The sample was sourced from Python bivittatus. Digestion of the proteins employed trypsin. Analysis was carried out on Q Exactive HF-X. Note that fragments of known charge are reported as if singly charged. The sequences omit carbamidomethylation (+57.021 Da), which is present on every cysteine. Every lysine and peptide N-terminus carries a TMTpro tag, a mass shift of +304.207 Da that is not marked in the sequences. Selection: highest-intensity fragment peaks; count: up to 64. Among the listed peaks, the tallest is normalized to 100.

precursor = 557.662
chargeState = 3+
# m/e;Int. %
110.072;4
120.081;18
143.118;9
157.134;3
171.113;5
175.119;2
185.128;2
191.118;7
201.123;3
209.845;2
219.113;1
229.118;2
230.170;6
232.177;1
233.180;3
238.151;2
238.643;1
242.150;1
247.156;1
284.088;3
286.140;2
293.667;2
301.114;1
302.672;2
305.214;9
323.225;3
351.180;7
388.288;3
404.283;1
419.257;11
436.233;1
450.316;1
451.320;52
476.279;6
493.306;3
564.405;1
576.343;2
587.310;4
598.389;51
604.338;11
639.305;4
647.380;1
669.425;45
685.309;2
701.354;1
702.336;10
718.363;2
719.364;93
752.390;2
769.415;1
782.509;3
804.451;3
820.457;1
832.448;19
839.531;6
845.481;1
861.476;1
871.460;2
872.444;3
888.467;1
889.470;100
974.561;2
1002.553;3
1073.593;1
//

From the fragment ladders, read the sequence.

Precursor m/z 557.662, charge 3+, neutral mass 1669.964 Da.

For the y series, read from the C-terminus and start from water plus a proton (19.018):
y1 451.320: +432.302 = K(+304.21)
y2 598.389: +147.069 = F
y3 669.425: +71.036 = A
y4 782.509: +113.084 = L/I
y5 839.531: +57.022 = G
Remainder from the last y ion to MH+: 831.44 = an unassigned stretch

The b ions, taken from the N-terminus, build up from a proton (1.007):
b1 419.257: +418.250 = N with the terminal +304.21
b2 476.279: +57.022 = G
b3 604.338: +128.059 = Q
b4 719.364: +115.026 = D
b5 832.448: +113.084 = L/I
b6 889.470: +57.022 = G
b7 1002.553: +113.083 = L/I
b8 1073.593: +71.040 = A
From the final b ion to the whole peptide (MH+ minus water): 579.37 = tentatively F + K(+304.21), order unknown

The peptide that matches is NGQDLGIAFK, with a calculated mass of 1669.965 Da. Caveat: nothing in these steps tells L from I.

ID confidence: 99%
Labelled peaks: 451.320 [y1], 598.389 [y2], 669.425 [y3], 782.509 [y4], 839.531 [y5], 419.257 [b1], 476.279 [b2], 604.338 [b3], 719.364 [b4], 832.448 [b5], 889.470 [b6], 1002.553 [b7], 1073.593 [b8], 587.310 [b3-NH3], 701.354 [b4-H2O], 702.336 [b4-NH3], 871.460 [b6-H2O], 872.444 [b6-NH3], 576.343 [a3], 804.451 [a5], 861.476 [a6], 974.561 [a7], 143.118 [internal LG-CO], 157.134 [internal IA-CO], 171.113 [internal LG], 185.128 [internal IA], 191.118 [internal AF-CO], 201.123 [internal DL-CO], 219.113 [internal AF], 229.118 [internal DL], 242.150 [internal GIA], 286.140 [internal DLG], 301.114 [internal GQD], 120.081 [immonium F], 305.214 [whole tag]